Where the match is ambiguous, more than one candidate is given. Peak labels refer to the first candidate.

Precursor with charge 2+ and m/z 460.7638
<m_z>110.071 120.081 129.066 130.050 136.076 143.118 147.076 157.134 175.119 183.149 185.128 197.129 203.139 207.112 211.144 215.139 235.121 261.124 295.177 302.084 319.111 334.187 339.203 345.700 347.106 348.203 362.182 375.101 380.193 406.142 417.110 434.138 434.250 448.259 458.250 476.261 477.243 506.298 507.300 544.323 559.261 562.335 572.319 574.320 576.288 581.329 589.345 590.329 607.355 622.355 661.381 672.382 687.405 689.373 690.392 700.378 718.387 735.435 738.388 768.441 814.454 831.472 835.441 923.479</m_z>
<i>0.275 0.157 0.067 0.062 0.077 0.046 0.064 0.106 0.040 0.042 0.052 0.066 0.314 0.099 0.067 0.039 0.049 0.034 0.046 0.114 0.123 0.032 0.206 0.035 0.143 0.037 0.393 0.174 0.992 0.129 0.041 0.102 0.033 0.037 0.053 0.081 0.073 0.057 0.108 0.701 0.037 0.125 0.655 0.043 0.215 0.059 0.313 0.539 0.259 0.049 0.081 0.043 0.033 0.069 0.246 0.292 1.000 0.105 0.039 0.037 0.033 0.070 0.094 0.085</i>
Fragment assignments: 203.14 is y2+, 380.19 is b3+, 477.24 is b4+, 590.33 is b5+, 718.39 is b6+, 831.47 is b7+, 185.13 is y2-H2O+, 362.18 is b3-H2O+, 572.32 is b5-H2O+, 700.38 is b6-H2O+, 215.14 is a2+, 562.34 is a5+, 690.39 is a6+, 183.15 is int(PL-CO), 211.14 is int(PL), 235.12 is int(HP), 339.20 is int(PLQ), 348.20 is int(LHP), 476.26 is int(HPLQ), 110.07 is imm H
Candidate: ELHPLQLA
ID confidence: 0.98
Not ruled out: none found
Modifications: none
Molecular formula: C42H69N11O12
Monoisotopic mass: 919.5127 Da
Error: +0.4 ppm
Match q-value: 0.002
Precursor neutral mass: 919.513 Da
Order taken from the database: E1-H3

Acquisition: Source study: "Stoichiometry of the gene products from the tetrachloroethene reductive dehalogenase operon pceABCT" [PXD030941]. Protease for the digest: trypsin. These spectra were measured on Orbitrap Exploris 480.